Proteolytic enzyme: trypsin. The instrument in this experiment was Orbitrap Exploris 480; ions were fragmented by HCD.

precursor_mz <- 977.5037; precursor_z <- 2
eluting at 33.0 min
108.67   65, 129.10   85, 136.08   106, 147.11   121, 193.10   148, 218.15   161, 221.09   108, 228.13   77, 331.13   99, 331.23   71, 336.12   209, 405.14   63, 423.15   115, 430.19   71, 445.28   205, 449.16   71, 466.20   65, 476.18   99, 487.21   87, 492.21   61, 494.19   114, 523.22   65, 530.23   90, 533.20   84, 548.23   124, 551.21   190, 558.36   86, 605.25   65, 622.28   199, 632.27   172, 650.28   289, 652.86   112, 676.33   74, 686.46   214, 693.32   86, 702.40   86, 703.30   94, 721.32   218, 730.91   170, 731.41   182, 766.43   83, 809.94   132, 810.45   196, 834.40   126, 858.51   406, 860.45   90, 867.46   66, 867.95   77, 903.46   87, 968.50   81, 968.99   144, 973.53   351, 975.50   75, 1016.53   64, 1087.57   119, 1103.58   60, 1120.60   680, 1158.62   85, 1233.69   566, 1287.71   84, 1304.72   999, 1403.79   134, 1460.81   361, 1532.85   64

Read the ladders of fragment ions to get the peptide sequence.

Since the precursor at m/z 977.5037 has charge 2+, its neutral mass is 1952.993 Da.

y series, read from the C-terminus, starting from water plus a proton (19.018):
y1 147.11: +128.09 = K
y2 218.15: +71.04 = A
y3 331.23: +113.08 = L/I
y4 445.28: +114.05 = N
y5 558.36: +113.08 = L/I
y6 686.46: +128.10 = K
y8 858.51: +172.05 = maybe D + G; order not shown
y9 973.53: +115.02 = D
y10 1120.60: +147.07 = F
y11 1233.69: +113.09 = L/I
y12 1304.72: +71.03 = A
y13 1403.79: +99.07 = V
y14 1460.81: +57.02 = G
Going from the last y ion to the whole peptide (MH+): 493.19 = a gap, left open

Beginning at a proton (1.007), read the b ions from the N-terminus:
b2 221.09: +220.08 = maybe G + Y; order not shown
b3 336.12: +115.03 = D
b4 423.15: +87.03 = S
b5 494.19: +71.04 = A
b6 551.21: +57.02 = G
b7 650.28: +99.07 = V
b8 721.32: +71.04 = A
b9 834.40: +113.08 = L/I

Reading, N- to C-terminus: (220.08 Da)DSAGVALFD(172.05 Da)KLNLAK (unresolved stretches are given as masses). L stands for leucine or isoleucine, which have the same mass.

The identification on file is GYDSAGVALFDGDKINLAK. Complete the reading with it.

The gap of 220.08 is GY, calculated 220.085.
The gap of 172.05 is GD, calculated 172.048.
Its calculated mass is 1952.984 Da, and the precursor gives 1952.993.

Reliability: 99%
Peak annotations: y1-H2O = 129.10 | Imm-Y = 136.08 | y1 = 147.11 | a2 = 193.10 | y2 = 218.15 | b2 = 221.09 | IN internal = 228.13 | DSAG internal = 331.13 | y3 = 331.23 | b3 = 336.12 | b4-H2O = 405.14 | b4 = 423.15 | y4 = 445.28 | b5-H2O = 476.18 | b5 = 494.19 | a6 = 523.22 | b6-H2O = 533.20 | b6 = 551.21 | y5 = 558.36 | a7 = 622.28 | b7-H2O = 632.27 | b7 = 650.28 | y12++ = 652.86 | y6 = 686.46 | a8 = 693.32 | y13++ = 702.40 | b8-H2O = 703.30 | b8 = 721.32 | y14++ = 730.91 | y14++ 13C = 731.41 | y15++ = 766.43 | y16++ = 809.94 | y16++ 13C = 810.45 | b9 = 834.40 | y8 = 858.51 | y17++ = 867.46 | precursor-H2O++ = 968.50 | precursor-NH3++ = 968.99 | y9 = 973.53 | y10-NH3 = 1103.58 | y10 = 1120.60 | y11 = 1233.69 | y12 = 1304.72 | y13 = 1403.79 | y14 = 1460.81